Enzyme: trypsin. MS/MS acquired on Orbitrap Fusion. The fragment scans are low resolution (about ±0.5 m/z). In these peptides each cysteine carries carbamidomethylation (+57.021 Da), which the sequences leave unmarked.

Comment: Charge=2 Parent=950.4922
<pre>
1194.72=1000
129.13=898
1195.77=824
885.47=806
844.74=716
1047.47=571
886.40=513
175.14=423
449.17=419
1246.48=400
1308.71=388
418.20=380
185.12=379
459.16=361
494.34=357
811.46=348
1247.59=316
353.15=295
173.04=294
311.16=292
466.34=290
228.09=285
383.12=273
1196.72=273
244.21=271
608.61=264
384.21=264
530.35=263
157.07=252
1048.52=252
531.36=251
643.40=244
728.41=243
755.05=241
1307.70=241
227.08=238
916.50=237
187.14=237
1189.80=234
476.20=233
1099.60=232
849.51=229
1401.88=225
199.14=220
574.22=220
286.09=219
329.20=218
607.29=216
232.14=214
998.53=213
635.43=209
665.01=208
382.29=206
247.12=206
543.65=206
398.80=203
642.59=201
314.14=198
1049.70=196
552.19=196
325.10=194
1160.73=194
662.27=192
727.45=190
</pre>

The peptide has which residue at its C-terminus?
The residue is arginine (R).

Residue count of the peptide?
19 residues in total.

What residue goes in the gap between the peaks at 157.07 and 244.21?
The two peaks differ by 87.14; this matches serine (S), residue mass 87.03.

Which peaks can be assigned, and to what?
129.13 = a2; 157.07 = b2; 175.14 = y1; 232.14 = y2; 244.21 = b3; 329.20 = a4; 418.20 = y4; 607.29 = y11++; 885.47 = y8; 886.40 = y8 isotope; 998.53 = y9; 1099.60 = y10; 1401.88 = y13

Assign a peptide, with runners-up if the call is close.
#1 GVSIAATSNTLPEQLGEGR: confident

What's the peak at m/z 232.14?
m/z 232.14 is due to y2, that is, the last 2 residues (GR), charge 1+.

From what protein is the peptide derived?
ATP/GTP-binding integral membrane protein (MSMEG_2788, A0QW31), residues 170 to 188.

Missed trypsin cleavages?
Zero missed sites.

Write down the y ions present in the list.
y1, y2, y4, y8, y9, y10, y11 and y13.